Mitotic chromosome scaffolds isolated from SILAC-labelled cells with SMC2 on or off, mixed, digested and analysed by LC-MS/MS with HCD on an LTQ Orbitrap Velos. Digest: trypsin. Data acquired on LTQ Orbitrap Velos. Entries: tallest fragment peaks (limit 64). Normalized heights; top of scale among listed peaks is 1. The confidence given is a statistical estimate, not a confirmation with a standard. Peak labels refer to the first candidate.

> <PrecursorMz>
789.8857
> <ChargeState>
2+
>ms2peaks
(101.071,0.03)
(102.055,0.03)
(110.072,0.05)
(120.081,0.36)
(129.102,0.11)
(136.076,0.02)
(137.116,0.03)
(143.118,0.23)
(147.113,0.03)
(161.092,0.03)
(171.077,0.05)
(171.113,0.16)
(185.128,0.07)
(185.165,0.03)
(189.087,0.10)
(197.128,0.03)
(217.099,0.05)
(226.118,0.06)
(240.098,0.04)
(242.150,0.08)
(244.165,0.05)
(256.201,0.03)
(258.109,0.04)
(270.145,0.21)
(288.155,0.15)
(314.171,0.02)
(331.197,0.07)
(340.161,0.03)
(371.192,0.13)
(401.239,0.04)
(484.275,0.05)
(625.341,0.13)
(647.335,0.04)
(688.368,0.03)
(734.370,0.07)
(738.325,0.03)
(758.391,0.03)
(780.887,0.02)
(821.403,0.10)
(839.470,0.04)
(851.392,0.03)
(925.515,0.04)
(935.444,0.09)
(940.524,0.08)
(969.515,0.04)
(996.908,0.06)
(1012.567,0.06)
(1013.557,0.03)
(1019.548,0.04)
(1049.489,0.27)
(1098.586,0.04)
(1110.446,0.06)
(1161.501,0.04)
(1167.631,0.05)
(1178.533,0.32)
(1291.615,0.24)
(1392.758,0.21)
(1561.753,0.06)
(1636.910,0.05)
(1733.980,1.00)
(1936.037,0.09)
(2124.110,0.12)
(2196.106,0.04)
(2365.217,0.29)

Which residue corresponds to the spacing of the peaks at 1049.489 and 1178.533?
It works out to 129.044, which fits glutamate (E) (residue mass 129.043).

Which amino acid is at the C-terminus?
R = arginine.

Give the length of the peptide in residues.
14 residues in total.

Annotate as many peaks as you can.
- 102.06: imm. E
- 136.08: imm. Y
- 161.09: a2
- 171.08: b2-H2O
- 185.13: y1
- 189.09: b2
- 270.15: b3-H2O
- 288.16: b3
- 314.17: y2
- 371.19: y3
- 401.24: b4
- 484.28: y4
- 647.34: y5
- 734.37: y6
- 780.89: precursor-H2O(2+)
- 821.40: y7
- 935.44: y8
- 1049.49: y9
- 1161.50: y10-NH3
- 1178.53: y10
- 1291.62: y11

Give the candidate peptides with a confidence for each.
TSVLENNSSYIGER(+10)
Probability correct: 99%
Alternatives: nothing close

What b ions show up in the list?
b2, b3 and b4.

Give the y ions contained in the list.
y1, y2, y3, y4, y5, y6, y7, y8, y9, y10 and y11.

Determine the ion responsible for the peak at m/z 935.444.
The peak at m/z 935.444 is the ion y8, which here means the last 8 residues (NSSYIGER), charge 1+.